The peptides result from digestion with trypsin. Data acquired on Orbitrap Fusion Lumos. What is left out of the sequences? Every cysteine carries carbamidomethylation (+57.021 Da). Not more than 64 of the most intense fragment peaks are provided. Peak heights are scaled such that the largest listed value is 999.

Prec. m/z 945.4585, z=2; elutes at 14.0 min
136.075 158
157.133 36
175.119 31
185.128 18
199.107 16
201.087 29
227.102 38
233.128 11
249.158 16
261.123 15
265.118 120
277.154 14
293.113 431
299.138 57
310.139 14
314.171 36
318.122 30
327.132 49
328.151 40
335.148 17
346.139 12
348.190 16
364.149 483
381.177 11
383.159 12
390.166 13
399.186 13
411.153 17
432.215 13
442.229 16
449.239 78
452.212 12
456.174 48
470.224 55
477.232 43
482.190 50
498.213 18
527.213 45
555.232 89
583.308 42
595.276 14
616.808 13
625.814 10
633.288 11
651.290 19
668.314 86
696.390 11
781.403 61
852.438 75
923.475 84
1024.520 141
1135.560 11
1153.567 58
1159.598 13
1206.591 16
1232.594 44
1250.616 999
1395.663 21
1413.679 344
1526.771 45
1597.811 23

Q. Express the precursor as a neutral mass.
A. A neutral mass of 1888.902 Da follows from (m/z − 1.00728) × 2.

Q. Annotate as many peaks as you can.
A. 175.12 y1; 335.15 y2; 498.21 y3; 555.23 y4; 668.31 y5; 781.40 y6; 852.44 y7; 923.48 y8; 1024.52 y9; 1153.57 y10; 1250.62 y11; 625.81 y11++; 1413.68 y12; 1526.77 y13; 1597.81 y14; 293.11 b2; 364.15 b3; 477.23 b4; 318.12 y2-NH3; 651.29 y5-NH3; 1135.56 y10-H2O; 1232.59 y11-H2O; 616.81 y11-H2O++; 1395.66 y12-H2O; 346.14 b3-H2O; 265.12 a2; 449.24 a4; 157.13 AI-CO internal; 185.13 AI internal; 199.11 PE-CO internal; 201.09 EA internal; 227.10 PE internal; 233.13 YP-CO internal; 249.16 IY-CO internal; 261.12 YP internal; 277.15 IY internal; 310.14 PET-H2O internal; 314.17 EAI internal; 328.15 PET internal; 348.19 AIY internal; 390.17 YPE internal; 399.19 PETA internal; 470.22 PETAA internal; 583.31 PETAAI internal; 136.08 Y immonium

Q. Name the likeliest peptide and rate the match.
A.
  YEAIYPETAAILGYCR (prob. 99%)

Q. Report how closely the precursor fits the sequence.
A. From the calculated m/z, 945.4587, an error of -0.3 ppm follows.

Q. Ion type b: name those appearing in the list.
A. b2, b3 and b4.

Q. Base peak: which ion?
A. m/z 1250.616 corresponds to y11, i.e. the last 11 residues (PETAAILGYCR), charge 1+.

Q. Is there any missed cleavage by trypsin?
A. No missed sites.